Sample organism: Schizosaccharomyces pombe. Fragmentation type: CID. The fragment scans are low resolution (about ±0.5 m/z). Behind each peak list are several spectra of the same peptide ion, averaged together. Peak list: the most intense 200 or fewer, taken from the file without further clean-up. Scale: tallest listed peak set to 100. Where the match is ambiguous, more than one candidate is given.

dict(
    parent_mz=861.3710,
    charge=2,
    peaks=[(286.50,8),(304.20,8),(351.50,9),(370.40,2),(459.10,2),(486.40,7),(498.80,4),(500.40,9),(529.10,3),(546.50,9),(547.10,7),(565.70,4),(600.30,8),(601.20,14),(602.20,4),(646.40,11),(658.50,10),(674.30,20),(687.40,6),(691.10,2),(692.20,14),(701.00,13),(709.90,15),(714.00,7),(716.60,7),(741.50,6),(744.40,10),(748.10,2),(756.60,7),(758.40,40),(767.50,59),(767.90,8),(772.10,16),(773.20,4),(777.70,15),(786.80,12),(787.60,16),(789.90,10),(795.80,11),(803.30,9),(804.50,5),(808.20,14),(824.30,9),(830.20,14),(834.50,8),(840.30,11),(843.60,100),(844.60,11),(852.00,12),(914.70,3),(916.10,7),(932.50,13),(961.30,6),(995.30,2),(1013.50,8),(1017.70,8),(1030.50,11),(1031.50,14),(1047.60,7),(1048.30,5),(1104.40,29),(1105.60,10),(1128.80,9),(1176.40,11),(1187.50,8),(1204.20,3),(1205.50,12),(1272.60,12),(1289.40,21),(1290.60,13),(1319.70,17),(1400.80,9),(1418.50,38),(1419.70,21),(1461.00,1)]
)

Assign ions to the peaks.
mz,ion
304.20,y3 +DGI
674.30,y6 +KLE
803.30,y7 +E
932.50,y8 +E
1104.40,y10 +GD
1205.50,y11 +T
1048.30,b10
1176.40,b11 +K
1289.40,b12 +L
1418.50,b13 +E
709.90,b13 2+
767.50,b14 2+ +D
795.80,b15 2+ +G
1187.50,y11-H2O
600.30,b6-H2O
601.20,b6-NH3
758.40,b14-H2O 2+
602.20,b6-NH3 13C
1105.60,y10 13C
1290.60,b12 13C
1419.70,b13 13C

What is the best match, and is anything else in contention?
- GSEENTGDEEKLEDGI (prob. 99%)

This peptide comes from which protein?
Ankyrin repeat-containing protein P16F5.05c (SPBP16F5.05c, Q9HFE7), residues 131 to 146.

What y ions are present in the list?
y3, y6, y7, y8, y10 and y11.

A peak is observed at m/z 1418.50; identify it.
The annotation at m/z 1418.50 is b13, which stands for the first 13 residues (GSEENTGDEEKLE), charge 1+.